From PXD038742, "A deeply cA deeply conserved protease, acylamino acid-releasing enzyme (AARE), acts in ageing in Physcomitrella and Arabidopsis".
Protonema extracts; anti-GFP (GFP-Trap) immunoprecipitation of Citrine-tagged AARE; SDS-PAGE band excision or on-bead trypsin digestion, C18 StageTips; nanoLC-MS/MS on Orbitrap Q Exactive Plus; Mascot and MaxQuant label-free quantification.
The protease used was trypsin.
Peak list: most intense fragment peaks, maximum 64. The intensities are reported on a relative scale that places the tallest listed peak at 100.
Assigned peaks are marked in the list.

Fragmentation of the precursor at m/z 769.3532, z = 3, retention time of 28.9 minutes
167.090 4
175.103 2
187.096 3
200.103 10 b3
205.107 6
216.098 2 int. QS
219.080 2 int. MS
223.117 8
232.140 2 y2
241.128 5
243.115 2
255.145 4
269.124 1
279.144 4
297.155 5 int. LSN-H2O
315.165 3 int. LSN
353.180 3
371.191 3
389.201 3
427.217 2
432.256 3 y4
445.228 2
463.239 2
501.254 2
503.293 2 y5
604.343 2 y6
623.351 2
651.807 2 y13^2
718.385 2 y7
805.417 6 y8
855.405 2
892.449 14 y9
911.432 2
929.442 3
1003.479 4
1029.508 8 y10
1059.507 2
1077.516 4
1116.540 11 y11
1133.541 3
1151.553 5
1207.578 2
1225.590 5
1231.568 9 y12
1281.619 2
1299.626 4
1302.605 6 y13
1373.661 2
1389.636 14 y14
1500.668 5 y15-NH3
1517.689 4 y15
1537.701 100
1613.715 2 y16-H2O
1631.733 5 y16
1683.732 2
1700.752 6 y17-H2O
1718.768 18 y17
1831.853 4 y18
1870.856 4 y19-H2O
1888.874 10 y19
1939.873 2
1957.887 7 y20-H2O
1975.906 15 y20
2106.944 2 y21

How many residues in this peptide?
It has 24 residues.

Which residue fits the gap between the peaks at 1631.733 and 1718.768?
The spacing comes out at 87.035. That corresponds to serine (S), residue mass 87.032.

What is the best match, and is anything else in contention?
AGAMSGLSNQSADSHSSNTATVRG (high, 99%)